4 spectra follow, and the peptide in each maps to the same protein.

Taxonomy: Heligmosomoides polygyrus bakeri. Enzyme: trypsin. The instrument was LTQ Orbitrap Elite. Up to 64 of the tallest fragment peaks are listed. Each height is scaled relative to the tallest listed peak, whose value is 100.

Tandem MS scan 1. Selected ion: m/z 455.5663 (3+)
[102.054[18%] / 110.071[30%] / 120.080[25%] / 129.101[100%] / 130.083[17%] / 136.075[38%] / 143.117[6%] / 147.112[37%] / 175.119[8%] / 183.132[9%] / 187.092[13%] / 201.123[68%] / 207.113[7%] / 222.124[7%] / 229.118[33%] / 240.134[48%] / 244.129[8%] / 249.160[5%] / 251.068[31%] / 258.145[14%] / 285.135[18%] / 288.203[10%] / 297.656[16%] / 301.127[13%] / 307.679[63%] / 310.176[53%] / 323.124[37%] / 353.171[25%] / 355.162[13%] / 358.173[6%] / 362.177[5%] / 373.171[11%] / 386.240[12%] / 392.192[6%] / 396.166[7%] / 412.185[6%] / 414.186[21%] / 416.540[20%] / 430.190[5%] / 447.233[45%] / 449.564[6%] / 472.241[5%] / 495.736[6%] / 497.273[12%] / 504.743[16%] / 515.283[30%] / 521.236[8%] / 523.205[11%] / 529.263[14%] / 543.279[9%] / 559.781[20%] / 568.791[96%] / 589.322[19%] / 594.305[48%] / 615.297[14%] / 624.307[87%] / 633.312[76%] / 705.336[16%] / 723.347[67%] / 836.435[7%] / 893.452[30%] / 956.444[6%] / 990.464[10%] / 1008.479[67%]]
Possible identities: {"VEKDGIEFHYK": 0.99}
Interpreted peaks: 102.054 [imm E] | 110.071 [imm H] | 120.080 [imm F] | 129.101 [y1-H2O] | 136.075 [imm Y] | 147.112 [y1] | 201.123 [a2] | 229.118 [b2] | 240.134 [EK-H2O internal] | 244.129 [KD internal] | 258.145 [EK internal] | 285.135 [FH internal] | 297.656 [y4²⁺] | 301.127 [HY internal] | 310.176 [y2] | 353.171 [y5-H2O²⁺] | 355.162 [EKD-H2O internal] | 362.177 [y5²⁺] | 373.171 [EKD internal] | 447.233 [y3] | 449.564 [precursor-H2O³⁺] | 472.241 [b4] | 495.736 [y8-H2O²⁺] | 504.743 [y8²⁺] | 529.263 [b5] | 559.781 [y9-H2O²⁺] | 568.791 [y9²⁺] | 594.305 [y4] | 624.307 [y10-H2O²⁺] | 633.312 [y10²⁺] | 705.336 [y5-H2O] | 723.347 [y5] | 836.435 [y6] | 893.452 [y7] | 990.464 [y8-H2O] | 1008.479 [y8]

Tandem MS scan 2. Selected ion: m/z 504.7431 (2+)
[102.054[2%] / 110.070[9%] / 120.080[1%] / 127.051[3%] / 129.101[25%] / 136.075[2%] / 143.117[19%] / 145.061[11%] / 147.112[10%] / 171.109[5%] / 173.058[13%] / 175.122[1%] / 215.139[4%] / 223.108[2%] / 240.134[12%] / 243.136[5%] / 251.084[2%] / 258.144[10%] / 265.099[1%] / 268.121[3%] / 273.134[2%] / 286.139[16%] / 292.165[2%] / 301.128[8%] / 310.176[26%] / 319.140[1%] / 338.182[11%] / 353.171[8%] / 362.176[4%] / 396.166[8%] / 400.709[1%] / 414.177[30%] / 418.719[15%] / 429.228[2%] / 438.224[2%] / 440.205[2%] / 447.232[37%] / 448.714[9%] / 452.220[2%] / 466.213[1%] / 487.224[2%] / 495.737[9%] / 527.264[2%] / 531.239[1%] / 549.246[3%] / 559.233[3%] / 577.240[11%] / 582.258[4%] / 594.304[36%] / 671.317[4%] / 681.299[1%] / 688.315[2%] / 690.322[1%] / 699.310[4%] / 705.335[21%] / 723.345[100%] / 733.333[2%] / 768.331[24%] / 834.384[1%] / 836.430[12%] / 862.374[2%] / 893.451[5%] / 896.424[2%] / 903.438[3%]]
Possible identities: {"DGIEFHYK": 0.99}
Interpreted peaks: 102.054 [imm E] | 110.070 [imm H] | 120.080 [imm F] | 129.101 [y1-H2O] | 136.075 [imm Y] | 145.061 [a2] | 147.112 [y1] | 173.058 [b2] | 258.144 [a3] | 273.134 [HY-CO internal] | 286.139 [b3] | 292.165 [y2-H2O] | 301.128 [HY internal] | 310.176 [y2] | 353.171 [y5-H2O²⁺] | 362.176 [y5²⁺] | 396.166 [EFH-H2O internal] | 414.177 [EFH internal] | 418.719 [y6²⁺] | 429.228 [y3-H2O] | 438.224 [y7-H2O²⁺] | 447.232 [y3] | 495.737 [precursor-H2O²⁺] | 527.264 [IEFH internal] | 577.240 [EFHY internal] | 594.304 [y4] | 671.317 [a6] | 681.299 [b6-H2O] | 699.310 [b6] | 705.335 [y5-H2O] | 723.345 [y5] | 836.430 [y6] | 862.374 [b7] | 893.451 [y7]

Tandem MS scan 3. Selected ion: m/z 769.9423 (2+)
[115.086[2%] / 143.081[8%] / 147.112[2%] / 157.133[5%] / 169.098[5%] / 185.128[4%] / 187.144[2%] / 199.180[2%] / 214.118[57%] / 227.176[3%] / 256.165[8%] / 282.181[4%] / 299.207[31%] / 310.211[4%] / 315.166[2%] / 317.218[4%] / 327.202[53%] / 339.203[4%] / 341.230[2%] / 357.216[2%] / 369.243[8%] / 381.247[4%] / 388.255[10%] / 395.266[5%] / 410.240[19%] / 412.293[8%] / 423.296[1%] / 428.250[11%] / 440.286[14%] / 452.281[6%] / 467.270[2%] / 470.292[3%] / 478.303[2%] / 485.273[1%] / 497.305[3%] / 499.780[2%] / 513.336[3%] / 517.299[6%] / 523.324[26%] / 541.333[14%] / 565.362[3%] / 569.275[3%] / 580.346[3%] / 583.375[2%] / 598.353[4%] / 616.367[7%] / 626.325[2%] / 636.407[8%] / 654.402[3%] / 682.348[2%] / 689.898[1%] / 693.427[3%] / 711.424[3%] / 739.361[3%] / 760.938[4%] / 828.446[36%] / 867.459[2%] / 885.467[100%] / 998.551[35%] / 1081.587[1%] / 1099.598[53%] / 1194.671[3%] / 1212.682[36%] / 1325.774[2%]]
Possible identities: {"AAAILTLGPDVEAGLK": 0.99}
Interpreted peaks: 115.086 [a2] | 143.081 [b2] | 147.112 [y1] | 157.133 [AI-CO internal] | 185.128 [AI internal] | 199.180 [IL-CO internal] | 214.118 [b3] | 227.176 [IL internal] | 256.165 [AAI internal] | 299.207 [y3-H2O] | 317.218 [y3] | 327.202 [b4] | 388.255 [y4] | 412.293 [a5] | 440.286 [b5] | 499.780 [y10²⁺] | 513.336 [a6] | 517.299 [y5] | 523.324 [b6-H2O] | 541.333 [b6] | 598.353 [y6-H2O] | 616.367 [y6] | 636.407 [b7-H2O] | 689.898 [y14-H2O²⁺] | 693.427 [b8-H2O] | 760.938 [precursor-H2O²⁺] | 828.446 [y8] | 867.459 [y9-H2O] | 885.467 [y9] | 998.551 [y10] | 1081.587 [y11-H2O] | 1099.598 [y11] | 1194.671 [y12-H2O] | 1212.682 [y12] | 1325.774 [y13]

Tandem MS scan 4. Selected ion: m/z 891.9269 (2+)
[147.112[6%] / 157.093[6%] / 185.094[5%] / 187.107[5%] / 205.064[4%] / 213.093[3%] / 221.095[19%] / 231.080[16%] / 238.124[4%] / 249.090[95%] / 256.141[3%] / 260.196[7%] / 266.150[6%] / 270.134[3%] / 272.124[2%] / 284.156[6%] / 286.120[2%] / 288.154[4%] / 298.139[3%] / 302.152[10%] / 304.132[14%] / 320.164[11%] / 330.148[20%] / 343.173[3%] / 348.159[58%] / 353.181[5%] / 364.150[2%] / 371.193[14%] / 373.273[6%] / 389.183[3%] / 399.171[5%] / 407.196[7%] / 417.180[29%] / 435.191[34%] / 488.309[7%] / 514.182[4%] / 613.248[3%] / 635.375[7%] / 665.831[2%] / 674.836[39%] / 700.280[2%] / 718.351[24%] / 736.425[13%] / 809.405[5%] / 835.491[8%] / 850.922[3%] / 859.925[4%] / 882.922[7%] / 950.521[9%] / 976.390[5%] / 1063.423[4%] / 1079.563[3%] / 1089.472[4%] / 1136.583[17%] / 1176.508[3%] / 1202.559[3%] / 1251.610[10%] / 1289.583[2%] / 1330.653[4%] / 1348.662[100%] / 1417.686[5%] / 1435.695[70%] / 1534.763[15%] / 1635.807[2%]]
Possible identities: {"M(ox)TVSPDGEDVTFDLLK": 0.99}
Interpreted peaks: 147.112 [y1] | 187.107 [VS internal] | 221.095 [a2] | 231.080 [b2-H2O] | 249.090 [b2] | 260.196 [y2] | 288.154 [TVS internal] | 320.164 [a3] | 330.148 [b3-H2O] | 348.159 [b3] | 364.150 [TFD internal] | 371.193 [b4-CH4SO] | 407.196 [a4] | 417.180 [b4-H2O] | 435.191 [b4] | 488.309 [y4] | 514.182 [PDGED internal] | 613.248 [PDGEDV internal] | 635.375 [y5] | 665.831 [y12-H2O²⁺] | 674.836 [y12²⁺] | 718.351 [y13²⁺] | 736.425 [y6] | 809.405 [y15-H2O²⁺] | 835.491 [y7] | 859.925 [precursor-CH4SO²⁺] | 882.922 [precursor-H2O²⁺] | 950.521 [y8] | 1079.563 [y9] | 1136.583 [y10] | 1251.610 [y11] | 1330.653 [y12-H2O] | 1348.662 [y12] | 1417.686 [y13-H2O] | 1435.695 [y13] | 1534.763 [y14] | 1635.807 [y15]

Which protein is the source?
Lipocln_cytosolic_FA-bd_dom domain-containing protein (HPBE_LOCUS12866, A0A183FWN1).

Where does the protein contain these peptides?
AAAILTLGPDVEAGLK (22-37), MTVSPDGEDVTFDLLK (57-72), VEKDGIEFHYK (73-83), DGIEFHYK (76-83).

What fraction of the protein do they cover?
Of 108 residues, they cover 43 (40%).